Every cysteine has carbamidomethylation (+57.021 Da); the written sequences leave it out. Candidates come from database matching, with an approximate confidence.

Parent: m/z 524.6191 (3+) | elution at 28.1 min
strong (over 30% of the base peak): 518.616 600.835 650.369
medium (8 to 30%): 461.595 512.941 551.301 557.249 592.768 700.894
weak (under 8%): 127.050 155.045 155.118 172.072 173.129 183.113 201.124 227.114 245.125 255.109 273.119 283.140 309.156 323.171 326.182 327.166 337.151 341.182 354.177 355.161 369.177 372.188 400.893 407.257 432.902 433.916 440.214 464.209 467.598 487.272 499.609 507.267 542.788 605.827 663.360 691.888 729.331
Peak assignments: 155.045 -> b2-NH3, 172.072 -> b2, 173.129 -> internal-TV-CO, 183.113 -> internal-TV-H2O, 201.124 -> internal-TV, 245.125 -> a3, 255.109 -> b3-H2O, 273.119 -> b3, 354.177 -> b4-H2O, 355.161 -> b4-NH3, 372.188 -> b4, 407.257 -> y7²⁺, 433.916 -> y11³⁺, 467.598 -> y12³⁺, 487.272 -> y8²⁺, 518.616 -> prec-H2O³⁺, 542.788 -> y9-NH3²⁺, 551.301 -> y9²⁺, 600.835 -> y10²⁺, 650.369 -> y11²⁺, 691.888 -> y12-H2O²⁺, 700.894 -> y12²⁺
Putative IDs:
#1 GNTVVQCGLLAQRR | strong
PTMs: only the fixed ones
Chemical formula: C64H114N24O20S
Calculated mass: 1570.8362 Da
Share of listed intensity explained: 75%

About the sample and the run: The experiment used HCD for fragmentation. The sample consists of synthetic peptides.